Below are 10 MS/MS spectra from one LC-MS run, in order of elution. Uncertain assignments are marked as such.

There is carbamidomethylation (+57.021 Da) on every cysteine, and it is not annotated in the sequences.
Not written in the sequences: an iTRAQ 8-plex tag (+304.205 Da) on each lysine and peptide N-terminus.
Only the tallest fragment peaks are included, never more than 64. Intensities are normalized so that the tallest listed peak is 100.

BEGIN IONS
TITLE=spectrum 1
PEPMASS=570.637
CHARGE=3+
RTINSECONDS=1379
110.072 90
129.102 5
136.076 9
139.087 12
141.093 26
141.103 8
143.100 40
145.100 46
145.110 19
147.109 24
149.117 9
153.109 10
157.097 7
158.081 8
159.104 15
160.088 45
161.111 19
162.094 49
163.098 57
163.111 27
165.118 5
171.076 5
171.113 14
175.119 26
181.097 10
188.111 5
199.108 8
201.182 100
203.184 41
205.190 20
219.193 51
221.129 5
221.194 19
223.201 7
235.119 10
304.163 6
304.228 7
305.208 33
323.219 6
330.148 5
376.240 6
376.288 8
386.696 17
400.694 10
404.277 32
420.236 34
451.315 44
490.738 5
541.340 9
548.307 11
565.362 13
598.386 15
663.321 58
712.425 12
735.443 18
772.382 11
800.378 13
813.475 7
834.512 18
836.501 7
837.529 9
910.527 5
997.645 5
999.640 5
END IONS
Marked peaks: 451.32 -> y1 +K, 565.36 -> y2 +N, 712.43 -> y3 +F, 813.48 -> y4 +T, 910.53 -> y5 +P, 420.24 -> b1 +D, 663.32 -> b3 +QD, 800.38 -> b4 +H, 400.69 -> b4²⁺, 490.74 -> b6-H2O²⁺, 772.38 -> a4, 110.07 -> imm H, 305.21 -> cleaved tag
Call: DQDHPTFNK (high, 99%)
Matched intensity: 26% | Bonds covered: 7 of 8 | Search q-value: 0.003 | Source protein: Alpha-1-antitrypsin (SERPINA1, P01009) | Residues: 41-49 | Neutral mass: 1708.889 Da

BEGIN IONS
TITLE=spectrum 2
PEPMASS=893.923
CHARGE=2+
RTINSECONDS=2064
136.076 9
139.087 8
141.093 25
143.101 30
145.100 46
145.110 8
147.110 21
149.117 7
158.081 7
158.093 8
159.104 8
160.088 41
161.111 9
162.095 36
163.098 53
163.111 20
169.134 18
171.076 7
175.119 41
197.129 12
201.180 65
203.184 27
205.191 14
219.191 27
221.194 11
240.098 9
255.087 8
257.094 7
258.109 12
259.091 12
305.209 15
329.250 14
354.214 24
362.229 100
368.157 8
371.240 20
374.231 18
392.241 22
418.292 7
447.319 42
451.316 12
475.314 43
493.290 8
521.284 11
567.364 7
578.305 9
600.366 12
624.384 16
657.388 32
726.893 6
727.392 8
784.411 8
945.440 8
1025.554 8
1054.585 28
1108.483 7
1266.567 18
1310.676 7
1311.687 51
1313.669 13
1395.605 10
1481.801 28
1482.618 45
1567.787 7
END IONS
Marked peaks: -
Call: not identified
Neutral mass: 1785.831 Da

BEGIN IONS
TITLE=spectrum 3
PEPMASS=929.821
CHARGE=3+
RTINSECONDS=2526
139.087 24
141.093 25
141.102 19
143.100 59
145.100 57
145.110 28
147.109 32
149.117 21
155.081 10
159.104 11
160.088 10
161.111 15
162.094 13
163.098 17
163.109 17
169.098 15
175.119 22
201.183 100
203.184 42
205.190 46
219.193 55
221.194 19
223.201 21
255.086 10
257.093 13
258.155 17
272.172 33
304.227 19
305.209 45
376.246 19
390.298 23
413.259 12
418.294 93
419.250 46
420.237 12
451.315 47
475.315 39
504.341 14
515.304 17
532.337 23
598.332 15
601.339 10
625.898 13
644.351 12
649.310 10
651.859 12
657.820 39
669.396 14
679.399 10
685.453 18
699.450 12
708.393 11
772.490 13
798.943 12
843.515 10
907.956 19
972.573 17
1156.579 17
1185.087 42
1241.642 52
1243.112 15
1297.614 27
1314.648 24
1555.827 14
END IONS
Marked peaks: 175.12 -> y1 +R, 272.17 -> y2 +P, 515.30 -> y4 +SR, 258.16 -> y4²⁺, 644.35 -> y5 +E, 1314.65 -> y12, 657.82 -> y12²⁺, 907.96 -> y18²⁺, 1156.58 -> y23²⁺, 1185.09 -> y24²⁺ +G, 418.29 -> b1 +L, 475.32 -> b2 +G, 685.45 -> b4 +PL, 772.49 -> b5 +S, 843.52 -> b6 +A, 972.57 -> b7 +E, 1297.61 -> y12-NH3, 649.31 -> y12-NH3²⁺, 390.30 -> a1
Call: LGPLSAEGTTGLAPAGQTSEESRPR at M+1 (fairly high, 90%)
Matched intensity: 31% | Bonds covered: 11 of 24 | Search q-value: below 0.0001 | Neutral mass: 2786.441 Da (M+1 peak)

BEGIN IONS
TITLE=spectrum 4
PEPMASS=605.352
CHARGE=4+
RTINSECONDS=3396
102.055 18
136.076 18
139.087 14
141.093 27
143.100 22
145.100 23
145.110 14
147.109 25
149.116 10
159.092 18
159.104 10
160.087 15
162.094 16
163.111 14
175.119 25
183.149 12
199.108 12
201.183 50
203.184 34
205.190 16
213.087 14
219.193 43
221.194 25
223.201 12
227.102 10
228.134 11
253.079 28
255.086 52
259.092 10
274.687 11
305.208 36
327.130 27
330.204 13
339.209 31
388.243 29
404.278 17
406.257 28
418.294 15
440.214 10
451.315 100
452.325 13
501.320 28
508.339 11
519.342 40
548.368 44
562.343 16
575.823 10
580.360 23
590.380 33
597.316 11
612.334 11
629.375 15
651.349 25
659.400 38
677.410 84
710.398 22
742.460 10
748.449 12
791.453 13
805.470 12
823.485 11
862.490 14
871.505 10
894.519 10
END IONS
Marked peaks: 451.32 -> y1 +K, 580.36 -> y2 +E, 339.21 -> y3²⁺ +P, 791.45 -> y4 +N, 406.26 -> b1 +T, 519.34 -> b2 +L, 590.38 -> b3 +A, 677.41 -> b4 +S, 748.45 -> b5 +A, 805.47 -> b6 +G, 862.49 -> b7 +G, 562.34 -> y2-H2O, 330.20 -> y3-H2O²⁺, 659.40 -> b4-H2O, 327.13 -> PDN internal, 440.21 -> PDNL internal, 102.06 -> imm E, 305.21 -> cleaved tag
Call: TLASAGGPDNLVLLNPEK at M+1 (high, 99%)
Matched intensity: 38% | Bonds covered: 11 of 17 | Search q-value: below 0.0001 | Source protein: Alpha-adducin (ADD1, P35611) | Residues: 331-348 | Neutral mass: 2417.379 Da (M+1 peak)

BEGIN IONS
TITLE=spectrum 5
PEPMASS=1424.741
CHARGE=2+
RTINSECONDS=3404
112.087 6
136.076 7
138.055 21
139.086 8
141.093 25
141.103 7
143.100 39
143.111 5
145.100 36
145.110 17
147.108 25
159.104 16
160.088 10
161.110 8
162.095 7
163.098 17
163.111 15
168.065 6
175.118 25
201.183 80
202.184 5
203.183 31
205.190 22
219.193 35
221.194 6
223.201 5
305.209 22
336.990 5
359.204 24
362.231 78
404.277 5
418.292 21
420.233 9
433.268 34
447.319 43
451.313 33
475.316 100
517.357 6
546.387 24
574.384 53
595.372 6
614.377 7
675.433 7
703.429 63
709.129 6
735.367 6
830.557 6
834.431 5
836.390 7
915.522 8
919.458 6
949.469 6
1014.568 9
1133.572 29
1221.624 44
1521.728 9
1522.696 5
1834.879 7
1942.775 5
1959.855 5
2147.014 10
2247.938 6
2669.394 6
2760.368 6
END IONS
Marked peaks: 175.12 -> y1 +R, 359.20 -> y3 +PS, 735.37 -> y6 +NYV, 834.43 -> y7 +V, 1221.62 -> y11, 1521.73 -> y14 +NAD, 1834.88 -> y17 +VVD, 362.23 -> b1 +G, 475.32 -> b2 +L, 574.38 -> b3 +V, 703.43 -> b4 +E, 1014.57 -> b7 +PVD, 447.32 -> a2, 546.39 -> a3, 675.43 -> a4, 112.09 -> imm R-NH3, 136.08 -> imm Y, 305.21 -> cleaved tag
Call: GLVEPVDVVDNADGTQTVNYVPSR (fairly high, 90%)
Matched intensity: 44% | Bonds covered: 11 of 23 | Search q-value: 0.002 | Source protein: Filamin-A (FLNA, P21333) | Residues: 1492-1515 | Neutral mass: 2847.467 Da

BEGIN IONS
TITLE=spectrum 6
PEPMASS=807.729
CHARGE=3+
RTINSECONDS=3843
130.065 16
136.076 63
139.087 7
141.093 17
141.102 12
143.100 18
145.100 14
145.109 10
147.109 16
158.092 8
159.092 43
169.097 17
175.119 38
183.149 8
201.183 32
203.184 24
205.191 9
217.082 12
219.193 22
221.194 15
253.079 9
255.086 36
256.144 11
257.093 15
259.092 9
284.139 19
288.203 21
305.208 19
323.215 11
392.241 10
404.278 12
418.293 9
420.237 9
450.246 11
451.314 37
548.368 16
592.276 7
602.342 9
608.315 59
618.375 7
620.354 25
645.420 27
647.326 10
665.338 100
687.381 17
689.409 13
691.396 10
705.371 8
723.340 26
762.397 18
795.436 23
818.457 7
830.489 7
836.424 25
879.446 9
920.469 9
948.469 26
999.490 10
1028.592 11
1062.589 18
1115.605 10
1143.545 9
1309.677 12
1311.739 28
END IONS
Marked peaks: 175.12 -> y1 +R, 450.25 -> y4 +GFA, 608.32 -> y6 +GT, 723.34 -> y7 +D, 836.42 -> y8 +L, 999.49 -> y9 +Y, 1143.55 -> y11 +GS, 392.24 -> b1 +S, 665.34 -> b4 +TGD, 762.40 -> b5 +P, 948.47 -> b6 +W, 158.09 -> y1-NH3, 647.33 -> b4-H2O, 136.08 -> imm Y, 159.09 -> imm W
Call: STGDPWLTDGSYLDGTGFAR at M+1 (high, 99%)
Matched intensity: 38% | Bonds covered: 11 of 19 | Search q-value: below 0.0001 | Source protein: Laminin subunit alpha-5 (LAMA5, O15230) | Residues: 2934-2953 | Neutral mass: 2420.165 Da (M+1 peak)

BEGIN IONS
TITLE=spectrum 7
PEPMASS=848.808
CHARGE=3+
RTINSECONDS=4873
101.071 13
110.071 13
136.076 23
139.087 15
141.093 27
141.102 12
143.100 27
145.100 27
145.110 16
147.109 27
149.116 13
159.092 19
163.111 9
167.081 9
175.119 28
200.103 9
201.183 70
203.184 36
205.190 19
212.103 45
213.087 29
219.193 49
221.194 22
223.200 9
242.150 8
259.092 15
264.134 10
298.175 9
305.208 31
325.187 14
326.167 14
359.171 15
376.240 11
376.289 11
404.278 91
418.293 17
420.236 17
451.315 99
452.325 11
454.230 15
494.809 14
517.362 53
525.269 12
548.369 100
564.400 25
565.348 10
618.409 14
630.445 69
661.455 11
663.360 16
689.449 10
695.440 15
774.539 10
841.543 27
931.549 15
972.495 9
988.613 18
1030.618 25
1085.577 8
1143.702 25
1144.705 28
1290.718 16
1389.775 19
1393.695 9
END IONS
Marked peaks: 451.32 -> y1 +K, 564.40 -> y2 +I, 695.44 -> y3 +M, 404.28 -> b1 +V, 517.36 -> b2 +I, 630.45 -> b3 +L, 841.54 -> b5 +PN, 988.61 -> b6 +F, 376.29 -> a1, 325.19 -> LPN internal, 359.17 -> PNF internal, 101.07 -> imm Q
Call: VILPNFLAN[Deamidated]GGDGFQMIK at M+1 (fairly high, 85%) or something unlisted (very low, 15%)
Matched intensity: 30% | Bonds covered: 8 of 17 | Source protein: 5'-nucleotidase (NT5E, P21589) | Residues: 495-512 | Neutral mass: 2543.402 Da (M+1 peak)

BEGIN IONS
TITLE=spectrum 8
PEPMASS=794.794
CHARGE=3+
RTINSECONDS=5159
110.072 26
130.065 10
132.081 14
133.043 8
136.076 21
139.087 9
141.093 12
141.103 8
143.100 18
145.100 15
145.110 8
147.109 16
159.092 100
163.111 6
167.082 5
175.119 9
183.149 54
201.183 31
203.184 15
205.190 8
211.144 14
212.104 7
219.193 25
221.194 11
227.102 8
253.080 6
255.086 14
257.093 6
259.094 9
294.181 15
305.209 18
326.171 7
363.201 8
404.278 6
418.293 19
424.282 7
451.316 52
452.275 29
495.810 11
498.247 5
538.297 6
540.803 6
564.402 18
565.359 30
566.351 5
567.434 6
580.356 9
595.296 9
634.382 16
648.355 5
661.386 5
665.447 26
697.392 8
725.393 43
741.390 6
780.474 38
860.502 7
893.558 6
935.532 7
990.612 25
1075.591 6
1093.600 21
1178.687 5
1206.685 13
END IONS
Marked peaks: 451.32 -> y1 +K, 564.40 -> y2 +L, 665.45 -> y3 +T, 780.47 -> y4 +N[Deamidated], 893.56 -> y5 +I, 990.61 -> y6 +P, 495.81 -> y6²⁺, 452.28 -> b1 +F, 565.36 -> b2 +I, 725.39 -> b3 +C, 935.53 -> b5 +PL, 1093.60 -> b7 +TG, 1206.69 -> b8 +L, 1075.59 -> b7-H2O, 424.28 -> a1, 697.39 -> a3, 1178.69 -> a8, 183.15 -> PL-CO internal, 211.14 -> PL internal, 326.17 -> PIN[Deamidated] internal, 133.04 -> imm C(cam), 159.09 -> imm W, 305.21 -> cleaved tag
Call: FICPLTGLWPIN[Deamidated]TLK (high, 99%)
Matched intensity: 55% | Bonds covered: 12 of 14 | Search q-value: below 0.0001 | Source protein: Beta-2-glycoprotein 1 (APOH, P02749) | Residues: 64-78 | Neutral mass: 2381.360 Da

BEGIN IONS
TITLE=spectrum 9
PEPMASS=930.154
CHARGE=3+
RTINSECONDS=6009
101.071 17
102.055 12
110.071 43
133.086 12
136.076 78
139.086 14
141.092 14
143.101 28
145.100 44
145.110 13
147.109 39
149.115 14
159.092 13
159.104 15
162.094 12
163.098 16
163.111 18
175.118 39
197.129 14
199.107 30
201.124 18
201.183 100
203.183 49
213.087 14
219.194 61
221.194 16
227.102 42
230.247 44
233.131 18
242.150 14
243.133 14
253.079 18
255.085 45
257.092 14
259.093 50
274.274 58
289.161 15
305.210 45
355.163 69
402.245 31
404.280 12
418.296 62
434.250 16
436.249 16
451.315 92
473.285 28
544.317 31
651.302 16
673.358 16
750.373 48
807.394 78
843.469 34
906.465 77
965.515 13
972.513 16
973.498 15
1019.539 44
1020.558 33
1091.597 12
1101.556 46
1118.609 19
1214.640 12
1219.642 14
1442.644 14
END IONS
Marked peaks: 175.12 -> y1 +R, 289.16 -> y2 +N, 402.25 -> y3 +I, 473.29 -> y4 +A, 544.32 -> y5 +A, 673.36 -> y6 +E, 843.47 -> y8 +AV, 972.51 -> y9 +E, 1101.56 -> y10 +E, 1214.64 -> y11 +I, 434.25 -> b1 +E, 651.30 -> b3 +CG, 750.37 -> b4 +V, 807.39 -> b5 +G, 906.47 -> b6 +V, 1019.54 -> b7 +I, 1118.61 -> b8 +V, 1219.64 -> b9 +T, 355.16 -> PEQ internal, 101.07 -> imm Q, 102.06 -> imm E, 305.21 -> cleaved tag
Call: ECGVGVIVTPEQIEEAVEAAINR at M+1 (high, 98%)
Matched intensity: 36% | Bonds covered: 18 of 22 | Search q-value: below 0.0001 | Source protein: Glutamine--tRNA ligase (QARS1, P47897) | Residues: 110-132 | Neutral mass: 2787.440 Da (M+1 peak)

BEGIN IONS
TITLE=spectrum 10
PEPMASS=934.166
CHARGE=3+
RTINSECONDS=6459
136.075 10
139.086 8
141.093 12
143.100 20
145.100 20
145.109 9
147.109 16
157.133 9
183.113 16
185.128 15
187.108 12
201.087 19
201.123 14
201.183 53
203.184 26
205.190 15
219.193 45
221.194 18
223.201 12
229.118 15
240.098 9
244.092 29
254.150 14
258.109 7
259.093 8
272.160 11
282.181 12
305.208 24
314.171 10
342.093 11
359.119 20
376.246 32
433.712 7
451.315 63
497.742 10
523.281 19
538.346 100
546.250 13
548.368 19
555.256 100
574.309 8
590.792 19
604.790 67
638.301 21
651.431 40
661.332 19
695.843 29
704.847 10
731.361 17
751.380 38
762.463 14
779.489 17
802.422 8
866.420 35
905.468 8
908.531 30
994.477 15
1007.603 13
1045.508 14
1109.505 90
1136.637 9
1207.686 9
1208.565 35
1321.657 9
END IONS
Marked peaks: 451.32 -> y1 +K, 538.35 -> y2 +S, 651.43 -> y3 +L, 779.49 -> y4 +Q, 908.53 -> y5 +E, 1007.60 -> y6 +V, 1136.64 -> y7 +E, 1207.69 -> y8 +A, 376.25 -> b1 +A, 523.28 -> b2 +M[Oxidation], 638.30 -> b3 +D, 866.42 -> b5 +LD, 994.48 -> b6 +Q, 1109.51 -> b7 +D, 1208.57 -> b8 +V, 1321.66 -> b9 +L, 762.46 -> y4-NH3, 574.31 -> b3-CH4SO, 802.42 -> b5-CH4SO, 1045.51 -> b7-CH4SO, 254.15 -> LSA-H2O internal, 272.16 -> LSA internal, 314.17 -> LAE internal, 359.12 -> DQD internal, 305.21 -> cleaved tag
Call: AM[Oxidation]DLDQDVLSALAEVEQLSK at M+1 (high, 99%)
Matched intensity: 45% | Bonds covered: 16 of 19 | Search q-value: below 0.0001 | Source protein: Laminin subunit beta-1 (LAMB1, P07942) | Residues: 1444-1463 | Neutral mass: 2799.476 Da (M+1 peak)

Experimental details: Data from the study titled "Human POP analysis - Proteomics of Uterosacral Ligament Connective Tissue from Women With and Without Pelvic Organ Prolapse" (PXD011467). Species: Homo sapiens. The sample: material: uterosacral ligament connective tissue. Digest: trypsin. Acquired on Q Exactive.